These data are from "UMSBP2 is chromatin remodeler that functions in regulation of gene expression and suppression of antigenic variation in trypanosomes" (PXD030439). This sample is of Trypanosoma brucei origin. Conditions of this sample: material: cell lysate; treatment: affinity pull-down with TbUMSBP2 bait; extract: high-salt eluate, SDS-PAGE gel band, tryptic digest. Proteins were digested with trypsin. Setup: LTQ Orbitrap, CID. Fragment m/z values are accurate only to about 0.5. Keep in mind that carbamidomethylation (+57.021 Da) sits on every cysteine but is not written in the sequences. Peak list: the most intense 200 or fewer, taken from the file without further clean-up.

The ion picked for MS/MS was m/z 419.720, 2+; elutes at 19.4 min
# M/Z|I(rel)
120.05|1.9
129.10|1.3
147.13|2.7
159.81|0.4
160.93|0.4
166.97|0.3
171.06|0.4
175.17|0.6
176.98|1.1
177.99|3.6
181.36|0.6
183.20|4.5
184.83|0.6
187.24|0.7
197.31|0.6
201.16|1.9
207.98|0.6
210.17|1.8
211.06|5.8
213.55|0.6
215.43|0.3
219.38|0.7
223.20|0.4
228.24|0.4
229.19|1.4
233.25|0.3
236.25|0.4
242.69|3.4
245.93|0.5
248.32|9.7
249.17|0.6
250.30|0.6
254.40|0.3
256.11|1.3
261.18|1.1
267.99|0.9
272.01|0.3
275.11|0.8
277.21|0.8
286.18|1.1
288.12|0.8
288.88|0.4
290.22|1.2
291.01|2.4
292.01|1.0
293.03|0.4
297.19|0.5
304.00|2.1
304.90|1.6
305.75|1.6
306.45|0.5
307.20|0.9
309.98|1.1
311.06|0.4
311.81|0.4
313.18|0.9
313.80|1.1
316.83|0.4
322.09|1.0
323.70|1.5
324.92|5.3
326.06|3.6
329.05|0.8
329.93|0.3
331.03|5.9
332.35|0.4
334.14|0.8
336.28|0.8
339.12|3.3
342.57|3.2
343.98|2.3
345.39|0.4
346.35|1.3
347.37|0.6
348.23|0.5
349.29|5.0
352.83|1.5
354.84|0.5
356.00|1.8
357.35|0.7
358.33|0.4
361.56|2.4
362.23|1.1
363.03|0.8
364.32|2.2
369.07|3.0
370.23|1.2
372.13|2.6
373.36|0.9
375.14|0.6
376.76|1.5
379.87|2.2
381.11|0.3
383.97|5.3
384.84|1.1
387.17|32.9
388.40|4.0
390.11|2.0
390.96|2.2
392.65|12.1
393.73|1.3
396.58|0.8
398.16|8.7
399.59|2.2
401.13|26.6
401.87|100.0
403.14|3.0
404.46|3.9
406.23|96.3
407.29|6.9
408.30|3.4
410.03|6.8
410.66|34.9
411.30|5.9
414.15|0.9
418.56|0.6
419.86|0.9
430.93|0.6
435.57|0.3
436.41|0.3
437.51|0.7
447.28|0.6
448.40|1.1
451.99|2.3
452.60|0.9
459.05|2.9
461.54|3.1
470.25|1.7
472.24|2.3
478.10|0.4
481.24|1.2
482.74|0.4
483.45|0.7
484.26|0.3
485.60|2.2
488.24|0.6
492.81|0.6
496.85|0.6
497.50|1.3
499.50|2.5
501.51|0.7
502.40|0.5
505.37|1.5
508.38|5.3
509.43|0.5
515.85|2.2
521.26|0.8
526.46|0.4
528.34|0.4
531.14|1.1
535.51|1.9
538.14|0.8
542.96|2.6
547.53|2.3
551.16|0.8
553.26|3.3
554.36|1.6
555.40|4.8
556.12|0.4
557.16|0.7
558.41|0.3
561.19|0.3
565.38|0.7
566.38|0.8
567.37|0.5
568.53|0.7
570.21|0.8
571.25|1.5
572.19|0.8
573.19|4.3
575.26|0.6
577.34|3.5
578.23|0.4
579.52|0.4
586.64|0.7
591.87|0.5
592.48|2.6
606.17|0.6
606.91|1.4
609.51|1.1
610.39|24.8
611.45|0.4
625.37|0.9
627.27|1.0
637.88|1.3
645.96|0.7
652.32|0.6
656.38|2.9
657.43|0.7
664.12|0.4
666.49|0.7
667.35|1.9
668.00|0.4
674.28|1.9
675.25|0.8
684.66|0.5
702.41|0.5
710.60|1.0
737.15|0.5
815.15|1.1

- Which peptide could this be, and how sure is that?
  EVGFGTTK
Reliability: 99%

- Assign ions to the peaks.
  406.23: y4
410.66: p-18(2+)
610.39: y6
248.32: y2
407.29: y4 isotope
349.29: y3
553.26: y5
147.13: y1
472.24: b5-18
554.36: y5 isotope
611.45: y6 isotope